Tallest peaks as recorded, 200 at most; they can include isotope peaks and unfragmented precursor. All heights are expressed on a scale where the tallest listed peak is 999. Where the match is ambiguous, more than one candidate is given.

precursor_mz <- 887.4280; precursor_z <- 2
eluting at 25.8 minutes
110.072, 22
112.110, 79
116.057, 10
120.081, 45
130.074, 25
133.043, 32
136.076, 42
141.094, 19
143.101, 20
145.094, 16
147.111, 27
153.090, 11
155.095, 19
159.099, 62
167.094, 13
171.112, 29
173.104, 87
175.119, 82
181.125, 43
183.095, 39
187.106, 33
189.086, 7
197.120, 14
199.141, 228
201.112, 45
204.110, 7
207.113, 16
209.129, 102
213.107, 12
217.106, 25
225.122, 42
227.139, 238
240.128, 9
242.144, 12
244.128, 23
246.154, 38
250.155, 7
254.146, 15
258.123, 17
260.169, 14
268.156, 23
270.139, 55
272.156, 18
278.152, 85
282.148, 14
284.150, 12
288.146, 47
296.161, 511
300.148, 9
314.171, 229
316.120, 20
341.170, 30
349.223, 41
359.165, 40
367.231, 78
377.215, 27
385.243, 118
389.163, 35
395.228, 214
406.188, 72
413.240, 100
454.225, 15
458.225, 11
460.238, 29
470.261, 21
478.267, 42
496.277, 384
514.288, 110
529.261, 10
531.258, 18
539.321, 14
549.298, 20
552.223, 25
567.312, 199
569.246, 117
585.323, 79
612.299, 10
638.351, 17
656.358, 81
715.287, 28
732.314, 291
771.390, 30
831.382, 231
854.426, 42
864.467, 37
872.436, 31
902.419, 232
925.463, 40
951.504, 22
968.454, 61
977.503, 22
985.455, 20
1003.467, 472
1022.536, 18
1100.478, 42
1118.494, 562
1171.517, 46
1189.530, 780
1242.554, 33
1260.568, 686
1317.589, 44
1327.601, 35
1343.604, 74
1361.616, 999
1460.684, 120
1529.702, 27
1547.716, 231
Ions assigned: a1+ at 112.110; imm. C(cam) at 133.043; imm. Y at 136.076; internal AV at 171.112; y1+ at 175.119; internal SV at 187.106; b2-H2O+ at 209.129; b2+ at 227.139; internal TAA at 244.128; y2+ at 246.154; b3-H2O+ at 296.161; b3+ at 314.171; a4+ at 385.243; y3-NH3+ at 389.163; b4-H2O+ at 395.228; y3+ at 406.188; b4+ at 413.240; b5-H2O+ at 496.277; b5+ at 514.288; y4-NH3+ at 552.223; b6-H2O+ at 567.312; y4+ at 569.246; b6+ at 585.323; b7-H2O+ at 638.351; b7+ at 656.358; y5-NH3+ at 715.287; y5+ at 732.314; b8+ at 771.390; y6+ at 831.382; b9-H2O+ at 854.426; b9+ at 872.436; y7+ at 902.419; b10-H2O+ at 925.463; y8-H2O+ at 985.455; y8+ at 1003.467; y9-H2O+ at 1100.478; y9+ at 1118.494; y10-H2O+ at 1171.517; y10+ at 1189.530; y11-H2O+ at 1242.554; y11+ at 1260.568; y12-H2O+ at 1343.604; y12+ at 1361.616; y13+ at 1460.684; y14-H2O+ at 1529.702; y14+ at 1547.716
Proposed sequence: [+26.0157]-LSSVTAADTAVYYC[+57.0215]AR
Reliability: 0.85
Alternative assignments: another sequence or form, 0.15
Modifications: an acetaldehyde adduct on the N-terminus and carbamidomethylation on C14
Calculated mass: 1772.8403 Da
Precursor error: +0.6 ppm
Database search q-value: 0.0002
Order taken from the database: L1-S2

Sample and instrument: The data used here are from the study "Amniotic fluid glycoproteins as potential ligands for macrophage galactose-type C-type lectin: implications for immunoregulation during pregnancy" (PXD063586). Species of origin: Homo sapiens. Conditions of this sample: material: amniotic fluid. The sample was digested using trypsin. MS used: Orbitrap Exploris 480.